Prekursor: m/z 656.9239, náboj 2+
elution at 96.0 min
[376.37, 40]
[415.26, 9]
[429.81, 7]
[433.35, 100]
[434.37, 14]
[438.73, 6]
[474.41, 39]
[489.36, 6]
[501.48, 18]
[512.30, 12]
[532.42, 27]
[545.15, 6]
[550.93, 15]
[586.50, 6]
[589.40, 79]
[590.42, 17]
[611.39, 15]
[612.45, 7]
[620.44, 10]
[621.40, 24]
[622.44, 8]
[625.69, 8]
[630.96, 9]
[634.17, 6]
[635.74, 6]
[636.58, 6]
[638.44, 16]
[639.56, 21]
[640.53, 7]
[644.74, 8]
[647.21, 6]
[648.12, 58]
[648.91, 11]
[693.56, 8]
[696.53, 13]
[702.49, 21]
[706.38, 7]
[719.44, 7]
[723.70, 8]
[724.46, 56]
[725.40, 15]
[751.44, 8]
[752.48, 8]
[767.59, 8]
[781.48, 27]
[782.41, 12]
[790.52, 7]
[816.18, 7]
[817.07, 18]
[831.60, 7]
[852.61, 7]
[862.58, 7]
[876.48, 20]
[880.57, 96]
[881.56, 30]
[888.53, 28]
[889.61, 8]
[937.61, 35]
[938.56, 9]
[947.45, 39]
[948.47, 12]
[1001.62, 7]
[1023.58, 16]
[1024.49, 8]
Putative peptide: VLVIGELGVGK[+229.1629] - secure, 99%
PTMs: a TMT 6/10/11-plex tag on K11 | Calculated mass: 1311.8329 Da | Explained intensity: 65% | Bond coverage: 9 of 10 | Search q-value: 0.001 | Species: Homo sapiens | Observed mass: 1311.833 Da
Annotated peaks:
- y1, 376.37
- y2, 433.35
- y3, 532.42
- y4, 589.40
- y5, 702.49
- y6, 831.60
- y7, 888.53
- y8, 1001.62
- y8(2+), 501.48
- y9(2+), 550.93
- b6, 611.39
- b7, 724.46
- b8, 781.48
- b9, 880.57
- b10, 937.61
- y2-18, 415.26
- b7-18, 706.38
- b9-18, 862.58
- a9, 852.61
- precursor-18(2+), 648.12
- y2+i, 434.37
- y4+i, 590.42
- b6+i, 612.45
- b7+i, 725.40
- b8+i, 782.41
- b9+i, 881.56
- y7+i, 889.61
- b10+i, 938.56

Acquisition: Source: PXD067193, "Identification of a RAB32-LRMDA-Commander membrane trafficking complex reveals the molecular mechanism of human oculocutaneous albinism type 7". Sample species: Homo sapiens. Sample conditions: material: GFP-trap pulldown from cultured cells; treatment: GFP-trap pull-down; method: TMT 10plex, high-pH fractionated, SPS-MS3, Proteome Discoverer result file. Cleaved with trypsin. Precursors were fragmented using CID. Fragment tolerance: 0.5 m/z.